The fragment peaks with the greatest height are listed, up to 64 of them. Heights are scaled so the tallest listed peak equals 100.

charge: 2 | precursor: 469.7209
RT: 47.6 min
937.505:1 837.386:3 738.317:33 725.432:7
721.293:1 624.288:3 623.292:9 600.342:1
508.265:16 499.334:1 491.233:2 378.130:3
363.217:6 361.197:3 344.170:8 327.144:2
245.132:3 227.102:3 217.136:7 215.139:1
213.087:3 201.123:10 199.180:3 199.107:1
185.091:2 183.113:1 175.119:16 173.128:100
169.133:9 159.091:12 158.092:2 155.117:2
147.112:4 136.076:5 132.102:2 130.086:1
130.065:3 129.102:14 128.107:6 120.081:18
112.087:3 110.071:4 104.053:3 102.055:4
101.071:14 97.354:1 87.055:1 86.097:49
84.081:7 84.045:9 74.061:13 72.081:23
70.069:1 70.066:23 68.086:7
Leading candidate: TVN(deam)DFWR
Est. probability: 0.99
Calculated monoisotopic mass: 937.4294 Da
Backbone bonds with an ion: 6 of 6
Observed mass: 937.427 Da
What each peak is: 175.12 y1, 361.20 y2, 508.27 y3, 623.29 y4, 738.32 y5, 837.39 y6, 201.12 b2, 158.09 y1-NH3, 344.17 y2-NH3, 721.29 y5-NH3, 183.11 b2-H2O, 74.06 a1, 173.13 a2, 378.13 internal N(deam)DF, 72.08 imm V, 112.09 imm R-NH3, 120.08 imm F, 159.09 imm W

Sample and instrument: The sample derives from Homo sapiens. Experimental condition: clinical group: rheumatoid arthritis; material: CD14+ monocytes; treatment: tocilizumab; time: 4 months; method: LC-MS/MS Q Exactive. The method of fragmentation was HCD.